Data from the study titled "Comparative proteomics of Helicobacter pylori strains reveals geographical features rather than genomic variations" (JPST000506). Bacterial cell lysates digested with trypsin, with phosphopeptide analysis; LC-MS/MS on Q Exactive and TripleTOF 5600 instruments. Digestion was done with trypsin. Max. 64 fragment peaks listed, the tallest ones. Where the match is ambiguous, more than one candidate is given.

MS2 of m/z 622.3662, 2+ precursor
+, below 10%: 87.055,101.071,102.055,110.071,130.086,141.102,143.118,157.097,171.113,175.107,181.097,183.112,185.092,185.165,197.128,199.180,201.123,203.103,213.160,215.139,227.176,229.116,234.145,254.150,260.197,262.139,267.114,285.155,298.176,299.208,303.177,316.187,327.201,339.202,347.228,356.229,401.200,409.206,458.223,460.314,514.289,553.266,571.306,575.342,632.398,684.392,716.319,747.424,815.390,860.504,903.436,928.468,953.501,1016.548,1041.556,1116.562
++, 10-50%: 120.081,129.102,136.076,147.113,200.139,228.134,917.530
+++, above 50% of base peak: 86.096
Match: GGLVGIN[Deamidated]TAIISK (0.99)
Formula: C55H98N14O18
Error: -0.4 ppm
Cleavages seen: 9 of 12
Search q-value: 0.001
Measured neutral mass: 1242.718 Da
Order taken from the database: G1-L3, T8-A9
Labelled peaks: {"imm L/I": 86.096, "b3": 228.134, "y9": 917.530, "y1": 147.113, "y1-H2O": 129.102, "a3": 200.139, "y1-NH3": 130.086, "y3": 347.228, "internal LV-CO": 185.165, "y2": 234.145, "internal IS-H2O": 183.112, "y7": 747.424, "a4": 299.208, "internal II-CO": 199.180, "internal IN[Deamidated]TA": 401.200, "internal VG": 157.097, "y4": 460.314, "internal IS": 201.123, "y8": 860.504, "a2": 87.055, "internal LV": 213.160, "y6": 632.398, "internal II": 227.176, "b4": 327.201, "internal IN[Deamidated]": 229.116, "internal GL": 171.113, "internal GL-CO": 143.118}